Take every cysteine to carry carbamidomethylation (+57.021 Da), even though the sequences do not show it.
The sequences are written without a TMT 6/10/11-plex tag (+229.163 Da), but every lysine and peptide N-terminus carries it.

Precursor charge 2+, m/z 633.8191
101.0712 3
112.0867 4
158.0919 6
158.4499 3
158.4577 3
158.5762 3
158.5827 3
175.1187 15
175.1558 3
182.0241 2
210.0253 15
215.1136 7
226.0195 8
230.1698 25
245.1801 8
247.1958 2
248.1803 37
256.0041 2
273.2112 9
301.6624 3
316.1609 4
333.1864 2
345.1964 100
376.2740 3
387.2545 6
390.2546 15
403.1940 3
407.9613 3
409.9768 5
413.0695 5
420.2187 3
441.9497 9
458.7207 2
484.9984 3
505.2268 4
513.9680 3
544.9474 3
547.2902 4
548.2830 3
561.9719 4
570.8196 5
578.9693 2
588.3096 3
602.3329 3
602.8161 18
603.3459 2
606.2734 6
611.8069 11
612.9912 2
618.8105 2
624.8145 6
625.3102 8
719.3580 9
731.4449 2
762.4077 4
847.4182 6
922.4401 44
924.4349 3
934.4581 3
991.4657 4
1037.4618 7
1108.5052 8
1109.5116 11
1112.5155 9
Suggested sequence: N[Deamidated]CTIQSTGR (high)
PTMs: deamidation on N1; Formula: C47[13C]4H88N15[15N]O19S; Calculated monoisotopic mass: 1265.6237 Da; Explained intensity: 50%; Backbone bonds with an ion: 7 of 8; Protein's organism: Oceanidesulfovibrio marinus; Observed mass: 1265.624 Da
Annotated peaks:
Q immonium 101.0712
R-NH3 immonium 112.0867
y1-NH3 158.0919
y1 175.1187
y2-NH3 215.1136
cleaved tag 230.1698
y3-NH3 316.1609
y3 333.1864
b1 345.1964
y4-NH3 403.1940
y4 420.2187
b2 505.2268
y5 548.2830
b3 606.2734
p-H2O++ 624.8145
p-NH3++ 625.3102
b4 719.3580
y7 762.4077
b5 847.4182
y8 922.4401

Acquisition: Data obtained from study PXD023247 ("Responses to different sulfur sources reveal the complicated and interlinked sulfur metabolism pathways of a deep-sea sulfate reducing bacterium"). The sample material stems from Oceanidesulfovibrio marinus. The digest was prepared with trypsin. Acquired on Q Exactive Plus with HCD.